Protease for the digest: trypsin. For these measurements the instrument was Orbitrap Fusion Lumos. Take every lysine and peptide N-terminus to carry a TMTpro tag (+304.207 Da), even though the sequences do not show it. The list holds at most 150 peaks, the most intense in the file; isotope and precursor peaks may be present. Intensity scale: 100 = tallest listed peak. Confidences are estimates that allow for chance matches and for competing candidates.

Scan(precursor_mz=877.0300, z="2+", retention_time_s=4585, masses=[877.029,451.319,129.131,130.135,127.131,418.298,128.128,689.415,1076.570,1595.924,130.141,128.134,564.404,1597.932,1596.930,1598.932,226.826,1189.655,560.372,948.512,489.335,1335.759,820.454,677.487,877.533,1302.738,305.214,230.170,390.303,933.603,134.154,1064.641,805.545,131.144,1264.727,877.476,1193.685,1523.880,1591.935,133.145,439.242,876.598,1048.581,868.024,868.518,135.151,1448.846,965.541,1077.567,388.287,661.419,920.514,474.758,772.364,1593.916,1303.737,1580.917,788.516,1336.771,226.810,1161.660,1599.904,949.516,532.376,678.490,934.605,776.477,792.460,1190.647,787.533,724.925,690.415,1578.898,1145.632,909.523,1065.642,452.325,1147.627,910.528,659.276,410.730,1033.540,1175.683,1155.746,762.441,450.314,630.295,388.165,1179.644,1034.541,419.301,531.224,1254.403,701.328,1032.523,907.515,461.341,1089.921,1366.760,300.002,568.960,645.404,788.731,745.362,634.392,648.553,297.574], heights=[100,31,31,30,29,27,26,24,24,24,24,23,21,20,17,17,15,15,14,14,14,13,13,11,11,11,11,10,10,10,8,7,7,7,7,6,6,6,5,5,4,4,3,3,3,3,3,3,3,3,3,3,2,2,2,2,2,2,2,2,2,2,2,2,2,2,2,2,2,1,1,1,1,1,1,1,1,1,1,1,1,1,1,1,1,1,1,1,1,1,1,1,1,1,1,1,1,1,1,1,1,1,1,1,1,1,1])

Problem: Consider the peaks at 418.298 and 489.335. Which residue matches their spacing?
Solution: Difference 71.037, in line with alanine (A) (residue mass 71.037).

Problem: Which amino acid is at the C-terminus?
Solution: Lysine, written K.

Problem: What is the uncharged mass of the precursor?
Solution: A neutral mass of 1752.045 Da follows from (m/z − 1.00728) × 2.

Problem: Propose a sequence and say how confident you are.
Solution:
1. IAAEMGAQIIK 0.99

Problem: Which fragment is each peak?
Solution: 451.32 y1, 564.40 y2, 677.49 y3, 805.55 y4, 933.60 y6, 1064.64 y7, 1193.69 y8, 1264.73 y9, 1335.76 y10, 418.30 b1, 489.34 b2, 560.37 b3, 689.42 b4, 820.45 b5, 948.51 b7, 1076.57 b8, 1189.66 b9, 1302.74 b10, 787.53 y4-H2O, 788.52 y4-NH3, 1175.68 y8-H2O, 390.30 a1, 461.34 a2, 532.38 a3, 661.42 a4, 792.46 a5, 920.51 a7, 1048.58 a8, 1161.66 a9, 868.02 p-H2O^2, 877.03 p^2, 388.17 internal MGAQ, 305.21 intact tag, 127.13 reporter ion, 128.13 reporter ion, 128.13 reporter ion, 129.13 reporter ion, 130.14 reporter ion, 130.14 reporter ion, 131.14 reporter ion, 133.15 reporter ion, 134.15 reporter ion, 135.15 reporter ion, 419.30 b1 isotope, 452.33 y1 isotope, 678.49 y3 isotope, 690.42 b4 isotope, 877.53 p^2 isotope, 934.61 y6 isotope, 949.52 b7 isotope, 1065.64 y7 isotope, 1077.57 b8 isotope, 1303.74 b10 isotope, 1336.77 y10 isotope

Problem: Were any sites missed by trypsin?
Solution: No missed cleavages.

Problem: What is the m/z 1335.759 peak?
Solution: The peak at m/z 1335.759 is y10: the last 10 residues (AAEMGAQIIK), charge 1+.

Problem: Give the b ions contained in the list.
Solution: b1, b2, b3, b4, b5, b7, b8, b9 and b10.